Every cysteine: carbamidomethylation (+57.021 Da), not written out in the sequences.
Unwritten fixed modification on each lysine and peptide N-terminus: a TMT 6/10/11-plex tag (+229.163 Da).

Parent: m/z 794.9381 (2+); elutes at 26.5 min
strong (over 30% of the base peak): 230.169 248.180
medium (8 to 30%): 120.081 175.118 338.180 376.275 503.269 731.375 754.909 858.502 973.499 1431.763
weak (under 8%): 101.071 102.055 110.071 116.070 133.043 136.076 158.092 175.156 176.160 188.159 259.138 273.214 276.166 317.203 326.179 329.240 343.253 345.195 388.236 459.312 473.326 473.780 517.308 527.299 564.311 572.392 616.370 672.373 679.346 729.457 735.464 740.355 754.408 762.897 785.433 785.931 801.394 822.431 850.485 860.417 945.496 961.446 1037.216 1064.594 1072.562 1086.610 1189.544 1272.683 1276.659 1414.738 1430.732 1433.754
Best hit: SADIDELVLQTR (99%)
Calculated monoisotopic mass: 1587.8671 Da | Error: -3.4 ppm | Intensity explained: 36% | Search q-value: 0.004 | Species: Gallus gallus | Neutral mass: 1587.862 Da
Ions assigned: imm Q = 101.071; imm E = 102.055; y1-17 = 158.092; y1 = 175.118; tag ion = 230.169; y2-17 = 259.138; y2 = 276.166; b1 = 317.203; b2 = 388.236; b3 = 503.269; y4 = 517.308; y5 = 616.370; y6 = 729.457; b5 = 731.375; prec-18^2 = 785.931; y7 = 858.502; b6 = 860.417; b7 = 973.499; b8 = 1072.562; y9 = 1086.610; y11 = 1272.683; b11 = 1414.738

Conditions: Sampled organism(s): Gallus gallus. Bursa ground in liquid nitrogen, TCA/acetone precipitation, SDS lysis, trypsin digestion, TMT labelling and pooling, high-pH reversed-phase fractionation into 6 fractions; nanoLC (EASY-nLC 1000) Q Exactive Plus DDA. Sample conditions: strain: specific-pathogen-free chicken; material: bursa of Fabricius; fraction: 5. Peptides were produced with trypsin as the protease. Run on Q Exactive Plus, fragmented with HCD.